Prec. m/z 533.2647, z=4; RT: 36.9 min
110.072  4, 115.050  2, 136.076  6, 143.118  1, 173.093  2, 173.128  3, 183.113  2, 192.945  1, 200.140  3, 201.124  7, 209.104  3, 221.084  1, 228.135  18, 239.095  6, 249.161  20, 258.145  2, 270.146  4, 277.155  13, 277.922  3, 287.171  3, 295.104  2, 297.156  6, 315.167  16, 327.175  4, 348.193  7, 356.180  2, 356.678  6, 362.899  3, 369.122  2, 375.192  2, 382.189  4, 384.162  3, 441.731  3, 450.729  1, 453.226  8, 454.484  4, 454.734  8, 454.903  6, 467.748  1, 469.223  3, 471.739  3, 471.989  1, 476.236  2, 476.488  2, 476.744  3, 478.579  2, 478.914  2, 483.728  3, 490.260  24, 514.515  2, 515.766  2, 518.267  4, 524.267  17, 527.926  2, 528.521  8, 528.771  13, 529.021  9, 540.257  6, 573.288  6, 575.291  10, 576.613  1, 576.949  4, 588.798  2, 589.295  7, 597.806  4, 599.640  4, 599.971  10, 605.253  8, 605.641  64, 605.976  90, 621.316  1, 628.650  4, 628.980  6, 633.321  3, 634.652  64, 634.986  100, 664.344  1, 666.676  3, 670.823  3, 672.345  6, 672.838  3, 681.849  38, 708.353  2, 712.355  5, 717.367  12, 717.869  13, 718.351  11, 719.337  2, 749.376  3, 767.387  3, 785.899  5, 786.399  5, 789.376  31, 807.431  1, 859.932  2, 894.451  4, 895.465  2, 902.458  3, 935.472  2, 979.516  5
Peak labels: y6 (518.267), y7 +G (575.291), y8 +H (712.355), y8^2+ (356.678), y10^2+ +GL (441.731), y11 +P (979.516), y11^2+ (490.260), y11^3+ (327.175), y12^3+ +S (356.180), y13^2+ +Q (597.806), y14^2+ +A (633.321), y15^2+ +P (681.849), y15^3+ (454.903), y16^2+ +A (717.367), y16^3+ (478.579), y17^2+ +H (785.899), y17^3+ (524.267), y18^3+ +F (573.288), y19^3+ +P (605.641), y20^3+ +S (634.652), y21^3+ +L (672.345), b2 +GG (115.050), b3 +L (228.135), b4 +S (315.167), b8 (767.387), b10 +PA (935.472), y9-H2O (807.431), y13-H2O^2+ (588.798), y13-NH3^2+ (589.295), y15-H2O^2+ (672.838), y16-H2O^2+ (708.353), b4-H2O (297.156), b8-H2O (749.376), b8-H2O^2+ (375.192), a3 (200.140), a4 (287.171), parent-H2O^4+ (528.521), parent-NH3^4+ (528.771), int(LS-CO) (173.128), int(LS-H2O) (183.113), int(LS) (201.124), int(HA) (209.104), int(GLS) (258.145), int(PFH) (382.189), int(PFHA) (453.226), int(SPFH) (469.223), int(PFHAPA) (621.316), immonium H (110.072), y16^3+ iso1 (478.914), parent-NH3^4+ iso1 (529.021), y19^3+ iso1 (605.976), y20^3+ iso1 (634.986), y16^2+ iso1 (717.869), y17^2+ iso1 (786.399)
Best hit: GGLSPFHAPAQSPGLHGGAAGSR isolated at M+1
Conf.: 0.90
Alternatives: -
Chemical formula: C92H141N31O28 | Monoisotopic mass: 2128.0562 Da | Protein: Serine/threonine-protein kinase SIK1 (SIK1, P57059) | Order not fixed by the main ion series: G14-L15, G18-R23

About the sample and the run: Biological source: Homo sapiens. Enzymatic digestion was performed using trypsin. The method of fragmentation was HCD.